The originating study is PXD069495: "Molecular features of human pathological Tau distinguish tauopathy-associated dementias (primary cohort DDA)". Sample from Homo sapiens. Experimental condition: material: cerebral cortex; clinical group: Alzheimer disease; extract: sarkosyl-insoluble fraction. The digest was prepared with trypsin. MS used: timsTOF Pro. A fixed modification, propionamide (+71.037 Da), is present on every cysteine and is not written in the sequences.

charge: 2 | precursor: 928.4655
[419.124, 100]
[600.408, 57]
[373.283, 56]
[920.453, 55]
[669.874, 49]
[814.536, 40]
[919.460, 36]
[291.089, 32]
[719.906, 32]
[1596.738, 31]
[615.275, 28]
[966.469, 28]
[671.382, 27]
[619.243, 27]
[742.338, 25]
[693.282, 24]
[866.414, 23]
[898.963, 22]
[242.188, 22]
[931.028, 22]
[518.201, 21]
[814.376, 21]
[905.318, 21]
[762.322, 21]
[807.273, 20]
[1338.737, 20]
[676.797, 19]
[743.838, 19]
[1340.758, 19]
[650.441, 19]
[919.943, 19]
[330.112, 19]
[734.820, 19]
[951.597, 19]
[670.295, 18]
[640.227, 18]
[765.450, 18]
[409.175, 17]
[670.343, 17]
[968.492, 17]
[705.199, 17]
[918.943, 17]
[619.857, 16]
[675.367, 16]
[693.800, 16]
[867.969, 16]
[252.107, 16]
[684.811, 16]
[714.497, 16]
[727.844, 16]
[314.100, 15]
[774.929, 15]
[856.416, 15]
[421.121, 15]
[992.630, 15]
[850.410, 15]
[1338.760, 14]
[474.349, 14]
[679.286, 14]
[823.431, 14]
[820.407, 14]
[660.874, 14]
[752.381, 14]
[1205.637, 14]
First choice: DCEVTNDGHTIQVILK
Reliability: 0.99
Alternative assignments: none
Mods: only the fixed ones | Elemental formula: C78H130N22O28S | Calculated monoisotopic mass: 1854.9146 Da | Matched intensity: 39% | Source protein: Carbonic anhydrase-related protein (CA8, P35219) | Species: Homo sapiens | Measured neutral mass: 1854.916 Da | Order not shown by the fragments: D1-E3, N6-G8, T10-I11, Q12-V13, L15-K16
Interpreted peaks:
419.12 → b3+
600.41 → y5+
373.28 → y3+
669.87 → y12++
814.54 → y7+
919.46 → precursor-H2O++
1596.74 → b14+
619.24 → b5+
742.34 → b13++
242.19 → y2-H2O+
518.20 → b4+
905.32 → b8+
1338.74 → y12+
919.94 → precursor-NH3++
951.60 → y8+
774.93 → y14-H2O++
660.87 → y12-H2O++